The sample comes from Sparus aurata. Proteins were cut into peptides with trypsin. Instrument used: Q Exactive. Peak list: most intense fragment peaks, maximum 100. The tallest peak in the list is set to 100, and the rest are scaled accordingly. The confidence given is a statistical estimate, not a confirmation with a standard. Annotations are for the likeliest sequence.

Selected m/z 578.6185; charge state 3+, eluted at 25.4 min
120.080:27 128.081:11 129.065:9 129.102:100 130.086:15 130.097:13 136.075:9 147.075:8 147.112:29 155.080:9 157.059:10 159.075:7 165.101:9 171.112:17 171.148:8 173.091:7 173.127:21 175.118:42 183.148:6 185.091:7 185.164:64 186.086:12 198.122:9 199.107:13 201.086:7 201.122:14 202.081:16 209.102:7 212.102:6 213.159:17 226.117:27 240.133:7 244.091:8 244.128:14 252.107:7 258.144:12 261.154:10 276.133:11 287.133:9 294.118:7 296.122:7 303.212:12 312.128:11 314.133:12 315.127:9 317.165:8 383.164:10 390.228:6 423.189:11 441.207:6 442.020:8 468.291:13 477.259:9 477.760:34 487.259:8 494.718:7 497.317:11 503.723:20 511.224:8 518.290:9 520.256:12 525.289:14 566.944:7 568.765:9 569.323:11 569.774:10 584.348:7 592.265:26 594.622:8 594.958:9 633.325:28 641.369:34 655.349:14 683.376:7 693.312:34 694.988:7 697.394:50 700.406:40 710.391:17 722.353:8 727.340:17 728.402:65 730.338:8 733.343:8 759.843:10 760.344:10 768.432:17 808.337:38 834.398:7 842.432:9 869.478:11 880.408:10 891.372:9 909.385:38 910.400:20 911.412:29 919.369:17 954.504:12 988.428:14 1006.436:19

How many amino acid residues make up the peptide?
Number of residues: 17.

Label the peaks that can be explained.
175.118 is y1; 296.122 is internal PTD-H2O; 314.133 is internal PTD; 494.718 is y9-H2O²⁺; 497.317 is b5; 503.723 is y9²⁺; 584.348 is b6; 592.265 is y5; 641.369 is b7; 693.312 is y6; 700.406 is a8; 710.391 is b8-H2O; 728.402 is b8; 808.337 is y7; 891.372 is y8-H2O; 909.385 is y8; 988.428 is y9-H2O; 1006.436 is y9

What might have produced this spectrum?
RLVGASGSPTDTSENSR [0.99]

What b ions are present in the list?
b5, b6, b7 and b8.